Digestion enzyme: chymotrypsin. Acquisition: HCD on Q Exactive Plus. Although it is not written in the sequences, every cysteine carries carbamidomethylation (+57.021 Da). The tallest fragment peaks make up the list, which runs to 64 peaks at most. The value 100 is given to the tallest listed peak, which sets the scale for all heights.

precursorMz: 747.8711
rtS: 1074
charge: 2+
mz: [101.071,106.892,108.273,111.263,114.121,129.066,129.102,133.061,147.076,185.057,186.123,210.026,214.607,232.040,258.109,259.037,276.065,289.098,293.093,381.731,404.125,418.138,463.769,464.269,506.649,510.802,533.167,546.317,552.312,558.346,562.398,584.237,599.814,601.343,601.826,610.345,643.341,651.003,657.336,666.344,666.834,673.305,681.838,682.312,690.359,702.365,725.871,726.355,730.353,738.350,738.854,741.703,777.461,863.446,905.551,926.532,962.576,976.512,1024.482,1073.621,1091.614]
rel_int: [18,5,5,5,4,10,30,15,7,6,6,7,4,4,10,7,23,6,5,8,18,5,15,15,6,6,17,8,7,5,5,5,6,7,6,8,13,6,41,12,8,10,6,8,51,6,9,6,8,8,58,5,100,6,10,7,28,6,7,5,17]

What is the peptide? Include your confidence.
DCQEGKPKRTLY - 0.99

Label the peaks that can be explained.
mz,ion
552.312,y4
777.461,y6 +PK
905.551,y7 +K
962.576,y8 +G
1091.614,y9 +E
546.317,y9 2+
610.345,y10 2+ +Q
690.359,y11 2+ +C
276.065,b2 +DC
404.125,b3 +Q
533.167,b4 +E
657.336,b11 2+
1073.621,y9-H2O
601.343,y10-H2O 2+
601.826,y10-NH3 2+
681.838,y11-NH3 2+
186.123,int GK
258.109,int QE
289.098,int CQ
418.138,int CQE
101.071,imm(Q)

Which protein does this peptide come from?
WD repeat-containing protein 82 (WDR82, Q6UXN9), residues 49 to 60.

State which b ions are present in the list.
b2, b3, b4 and b11.